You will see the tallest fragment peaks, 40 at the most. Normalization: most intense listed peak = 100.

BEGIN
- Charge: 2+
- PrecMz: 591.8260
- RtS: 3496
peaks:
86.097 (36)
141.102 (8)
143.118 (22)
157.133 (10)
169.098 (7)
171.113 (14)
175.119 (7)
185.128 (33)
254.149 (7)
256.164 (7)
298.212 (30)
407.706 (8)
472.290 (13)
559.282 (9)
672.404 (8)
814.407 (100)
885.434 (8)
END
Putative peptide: LALAPASPSEAR (0.90)
Elemental formula: C51H87N15O17
Theoretical neutral mass: 1181.6404 Da
Explained intensity: 80%
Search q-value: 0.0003
Observed mass: 1181.637 Da
Order not shown by the fragments: L1-A2, P5-S7, P8-A11
Peaks accounted for: 86.097 immonium L/I, 141.102 int. AP-28, 157.133 a2, 169.098 int. AP, 175.119 y1, 185.128 b2, 256.164 int. ALA, 298.212 b3, 407.706 y8^2, 559.282 y5, 814.407 y8, 885.434 y9

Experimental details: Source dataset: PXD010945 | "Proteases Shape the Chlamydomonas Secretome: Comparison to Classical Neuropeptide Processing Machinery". In terms of species, the sample is from Chlamydomonas reinhardtii. The peptides result from digestion with trypsin. Data acquired on Orbitrap Fusion.